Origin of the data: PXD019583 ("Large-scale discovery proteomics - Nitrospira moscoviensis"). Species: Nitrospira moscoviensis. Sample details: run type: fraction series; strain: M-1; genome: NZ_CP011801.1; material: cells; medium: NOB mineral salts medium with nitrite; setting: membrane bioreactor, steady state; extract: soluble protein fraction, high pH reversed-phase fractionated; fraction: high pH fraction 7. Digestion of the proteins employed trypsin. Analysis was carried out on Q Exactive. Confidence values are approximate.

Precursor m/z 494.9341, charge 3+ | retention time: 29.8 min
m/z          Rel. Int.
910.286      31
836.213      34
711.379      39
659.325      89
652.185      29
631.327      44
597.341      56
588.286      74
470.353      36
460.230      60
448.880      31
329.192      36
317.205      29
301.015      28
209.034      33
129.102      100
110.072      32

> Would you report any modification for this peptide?
No, nothing to report.

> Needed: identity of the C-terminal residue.
Arginine [R].

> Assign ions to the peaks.
- 597.341: y(5)
- 711.379: y(6) +N
- 329.192: b(3) +RTA
- 460.230: b(4) +M
- 588.286: b(5) +Q
- 659.325: b(6) +A
- 631.327: a(6)
- 110.072: imm H

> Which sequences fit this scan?
RTAMQALNTAHLR (99%)

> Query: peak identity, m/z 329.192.
Peak m/z 329.192 -> b(3): the first 3 residues (RTA), charge 1+.

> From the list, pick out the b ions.
b3, b4, b5 and b6.

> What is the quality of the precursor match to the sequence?
Compared with the calculated m/z (494.9368), the error amounts to -5.4 ppm.

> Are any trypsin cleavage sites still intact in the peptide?
Yes: after R1 (1 in all).